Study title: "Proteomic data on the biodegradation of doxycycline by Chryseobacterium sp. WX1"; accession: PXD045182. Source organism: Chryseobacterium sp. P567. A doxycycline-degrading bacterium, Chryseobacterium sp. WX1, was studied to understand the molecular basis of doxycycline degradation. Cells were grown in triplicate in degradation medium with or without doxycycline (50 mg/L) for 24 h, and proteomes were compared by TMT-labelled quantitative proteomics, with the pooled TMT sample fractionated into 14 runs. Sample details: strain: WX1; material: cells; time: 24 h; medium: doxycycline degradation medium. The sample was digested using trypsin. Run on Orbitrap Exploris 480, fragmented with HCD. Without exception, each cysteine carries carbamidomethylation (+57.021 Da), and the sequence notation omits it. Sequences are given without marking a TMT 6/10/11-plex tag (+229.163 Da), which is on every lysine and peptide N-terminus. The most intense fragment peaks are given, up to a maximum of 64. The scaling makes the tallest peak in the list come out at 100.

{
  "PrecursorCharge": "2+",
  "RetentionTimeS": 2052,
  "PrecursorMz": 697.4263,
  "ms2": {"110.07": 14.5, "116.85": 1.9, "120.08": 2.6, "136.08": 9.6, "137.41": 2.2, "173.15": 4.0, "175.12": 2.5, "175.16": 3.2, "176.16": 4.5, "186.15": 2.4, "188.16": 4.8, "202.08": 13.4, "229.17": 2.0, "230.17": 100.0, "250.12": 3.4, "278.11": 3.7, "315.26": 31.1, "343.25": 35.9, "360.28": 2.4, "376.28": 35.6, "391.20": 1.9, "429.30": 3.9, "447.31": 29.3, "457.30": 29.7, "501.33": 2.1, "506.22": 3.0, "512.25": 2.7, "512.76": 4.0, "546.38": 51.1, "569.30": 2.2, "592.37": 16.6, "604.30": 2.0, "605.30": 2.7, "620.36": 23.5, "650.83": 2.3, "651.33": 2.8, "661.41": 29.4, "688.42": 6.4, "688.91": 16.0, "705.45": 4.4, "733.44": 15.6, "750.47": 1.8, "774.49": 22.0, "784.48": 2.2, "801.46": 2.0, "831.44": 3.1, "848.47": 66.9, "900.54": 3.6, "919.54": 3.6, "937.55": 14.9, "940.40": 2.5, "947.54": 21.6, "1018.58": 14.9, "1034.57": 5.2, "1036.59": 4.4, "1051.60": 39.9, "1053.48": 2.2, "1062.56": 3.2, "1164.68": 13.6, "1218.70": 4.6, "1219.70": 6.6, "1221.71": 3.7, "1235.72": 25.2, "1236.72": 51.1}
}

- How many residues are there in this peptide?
  Number of residues: 8.

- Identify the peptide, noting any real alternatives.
  INYLDVAK
Confidence in the match: 99%

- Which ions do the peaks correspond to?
  376.28 y1, 447.31 y2, 546.38 y3, 661.41 y4, 774.49 y5, 937.55 y6, 1051.60 y7, 343.25 b1, 457.30 b2, 620.36 b3, 733.44 b4, 848.47 b5, 947.54 b6, 1018.58 b7, 919.54 y6-H2O, 1034.57 y7-NH3, 831.44 b5-NH3, 315.26 a1, 429.30 a2, 592.37 a3, 705.45 a4, 688.42 parent-H2O++, 688.91 parent-NH3++, 250.12 internal-NY-CO, 278.11 internal-NY, 391.20 internal-NYL, 506.22 internal-NYLD, 136.08 imm. Y, 230.17 whole tag